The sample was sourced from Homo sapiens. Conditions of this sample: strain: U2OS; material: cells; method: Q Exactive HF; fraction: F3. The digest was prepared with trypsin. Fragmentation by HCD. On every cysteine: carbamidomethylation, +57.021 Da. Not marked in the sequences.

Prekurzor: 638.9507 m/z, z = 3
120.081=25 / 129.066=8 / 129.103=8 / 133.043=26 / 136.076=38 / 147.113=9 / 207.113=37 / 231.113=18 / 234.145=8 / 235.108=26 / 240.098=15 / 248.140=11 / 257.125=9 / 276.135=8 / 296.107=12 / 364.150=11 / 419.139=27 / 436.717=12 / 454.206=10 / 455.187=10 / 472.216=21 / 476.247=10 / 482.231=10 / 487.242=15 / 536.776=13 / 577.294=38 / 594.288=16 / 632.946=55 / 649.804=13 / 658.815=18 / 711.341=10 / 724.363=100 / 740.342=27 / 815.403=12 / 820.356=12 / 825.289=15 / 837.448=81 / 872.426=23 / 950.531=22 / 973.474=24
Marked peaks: y1+ +K 147.113, y2+ +S 234.145, y7+ 815.403, y8+ +G 872.426, y8++ 436.717, y9+ +T 973.474, y9++ 487.242, y10++ +V 536.776, y11++ +D 594.288, y12++ +E 658.815, y13++ +Y 740.342, y14++ +C 820.356, b2+ +QF 276.135, y1-H2O+ 129.103, y12-H2O++ 649.804, b3-NH3+ 419.139, b6-H2O+ 825.289, a2+ 248.140, precursor-H2O+++ 632.946, int(FS-CO) 207.113, int(FS) 235.108, F immonium 120.081, C(cam) immonium 133.043, Y immonium 136.076
ID: QFCYEDVTGPHEAFSK (prob. 0.99)
Modified residues: only the fixed ones | Theoretical neutral mass: 1913.8254 Da | Measured neutral mass: 1913.830 Da